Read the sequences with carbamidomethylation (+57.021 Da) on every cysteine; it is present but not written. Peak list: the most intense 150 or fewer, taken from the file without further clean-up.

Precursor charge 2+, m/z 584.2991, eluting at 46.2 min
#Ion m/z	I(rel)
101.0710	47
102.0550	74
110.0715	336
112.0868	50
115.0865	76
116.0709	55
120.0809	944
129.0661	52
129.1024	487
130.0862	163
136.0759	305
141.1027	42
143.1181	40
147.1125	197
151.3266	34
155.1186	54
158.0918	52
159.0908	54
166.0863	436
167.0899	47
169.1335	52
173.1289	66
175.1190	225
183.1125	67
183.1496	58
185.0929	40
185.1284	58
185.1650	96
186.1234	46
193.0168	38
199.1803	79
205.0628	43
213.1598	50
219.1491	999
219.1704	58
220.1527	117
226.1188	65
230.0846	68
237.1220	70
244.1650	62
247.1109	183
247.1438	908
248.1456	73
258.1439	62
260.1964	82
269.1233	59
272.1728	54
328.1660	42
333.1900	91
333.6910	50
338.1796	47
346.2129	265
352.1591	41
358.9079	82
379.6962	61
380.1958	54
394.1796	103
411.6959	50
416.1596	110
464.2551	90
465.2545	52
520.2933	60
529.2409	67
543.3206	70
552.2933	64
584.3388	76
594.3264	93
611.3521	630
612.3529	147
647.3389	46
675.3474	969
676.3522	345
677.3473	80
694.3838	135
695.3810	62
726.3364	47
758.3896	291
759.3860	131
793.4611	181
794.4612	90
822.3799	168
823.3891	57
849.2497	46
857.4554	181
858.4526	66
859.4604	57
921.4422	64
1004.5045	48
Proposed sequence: VFVM(+15.99)PNGM(+15.99)LK, confident, 99%
Elemental formula: C52H86N12O14S2; Calculated mass: 1166.5828 Da; Share of listed intensity explained: 65%; Cleavages seen: 6 of 9; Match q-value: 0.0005; Protein match: Proteasome activator complex subunit 3 (PSME3, P61289); Residues: 101-110; Species: Homo sapiens; Measured neutral mass: 1166.584 Da; Residues whose order the peaks leave open: V1-F2, P5-N6, G7-M8
Fragment ions: 120.0809 Imm-F | 129.1024 y1-H2O+ | 130.0862 y1-NH3+ | 147.1125 y1+ | 205.0628 int. GM(+15.99) | 219.1491 a2+ | 220.1527 a2+ iso1 | 247.1109 int. VM(+15.99) | 247.1438 b2+ | 248.1456 b2+ iso1 | 260.1964 y2+ | 269.1233 int. PNG | 338.1796 y6++ | 346.2129 b3+ | 379.6962 y7-CH4SO++ | 380.1958 y7-CH4SO++ iso1 | 394.1796 int. FVM(+15.99) | 411.6959 y7++ | 416.1596 int. M(+15.99)PNG | 464.2551 y4+ | 465.2545 y4+ iso1 | 529.2409 int. PNGM(+15.99)L | 611.3521 y6-CH4SO+ | 612.3529 y6-CH4SO+ iso1 | 675.3474 y6+ | 676.3522 y6+ iso1 | 758.3896 y7-CH4SO+ | 759.3860 y7-CH4SO+ iso1 | 822.3799 y7+ | 823.3891 y7+ iso1 | 857.4554 y8-CH4SO+ | 858.4526 y8-CH4SO+ iso1 | 859.4604 y8-CH4SO+ iso2 | 921.4422 y8+

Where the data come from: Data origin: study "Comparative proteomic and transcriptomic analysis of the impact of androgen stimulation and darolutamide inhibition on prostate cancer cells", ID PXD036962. Taxonomy: Homo sapiens. The sample: strain: VCaP; material: prostate cancer cell line. Digestion: trypsin. Instrument: Q Exactive Plus (fragmentation by HCD).